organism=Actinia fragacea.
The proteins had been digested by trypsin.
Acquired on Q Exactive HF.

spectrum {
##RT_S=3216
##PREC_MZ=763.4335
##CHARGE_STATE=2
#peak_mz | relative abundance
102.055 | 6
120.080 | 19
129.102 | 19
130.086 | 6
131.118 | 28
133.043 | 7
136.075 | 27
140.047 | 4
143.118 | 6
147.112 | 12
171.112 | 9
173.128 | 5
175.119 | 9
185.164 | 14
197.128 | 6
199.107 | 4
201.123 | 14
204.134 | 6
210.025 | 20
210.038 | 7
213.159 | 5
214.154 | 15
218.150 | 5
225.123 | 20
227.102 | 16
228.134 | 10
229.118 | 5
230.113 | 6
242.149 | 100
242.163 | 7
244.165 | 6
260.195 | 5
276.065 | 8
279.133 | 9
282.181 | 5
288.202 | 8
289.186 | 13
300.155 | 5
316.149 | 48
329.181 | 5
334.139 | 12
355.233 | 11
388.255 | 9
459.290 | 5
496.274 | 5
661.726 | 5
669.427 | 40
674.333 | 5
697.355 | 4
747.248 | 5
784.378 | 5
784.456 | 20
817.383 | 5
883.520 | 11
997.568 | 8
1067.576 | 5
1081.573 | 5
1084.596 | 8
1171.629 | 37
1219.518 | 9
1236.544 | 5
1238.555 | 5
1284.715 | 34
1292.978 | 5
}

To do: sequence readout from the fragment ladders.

Precursor m/z = 763.4335, charge = 2+, neutral mass = 1524.852 Da.

From the C-terminus, the y series, with water plus one proton (19.018) as its origin:
y1 147.112: +128.094 = K
y2 218.150: +71.038 = A
y3 289.186: +71.036 = A
y4 388.255: +99.069 = V
y5 459.290: +71.035 = A
y7 669.427: +210.137 = tentatively L/I + P, order unknown
y8 784.456: +115.029 = D
y9 883.520: +99.064 = V
y10 997.568: +114.048 = N
y11 1084.596: +87.028 = S
y12 1171.629: +87.033 = S
y13 1284.715: +113.086 = L/I
Final y -> MH+: 241.14 = tentatively L/I + Q, order unknown

b-ion series, N-terminus onward, starting at 1.007 (a proton):
b2 242.149: +241.142 = tentatively L/I + Q, order unknown
b3 355.233: +113.084 = L/I
b 1067.576: +712.343 = unidentified residues

Partial sequence: [241.142 Da]LSSNVD[210.137 Da]AVAAK. L is written for L/I.

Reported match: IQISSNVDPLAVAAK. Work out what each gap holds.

241.142 = IQ (calculated 241.143)
210.137 = PL (calculated 210.137)
Peptide mass: 1524.851 Da (calculated).

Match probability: 99%
Peak assignments:
129.102  y1-18
130.086  y1-17
143.118  internal-AV-28
147.112  y1
171.112  internal-AV
201.123  y2-17
214.154  a2
218.150  y2
225.123  b2-17
242.149  b2
282.181  internal-PLA
289.186  y3
329.181  internal-QIS
355.233  b3
388.255  y4
459.290  y5
669.427  y7
784.456  y8
883.520  y9
997.568  y10
1067.576  b10
1084.596  y11
1171.629  y12
1284.715  y13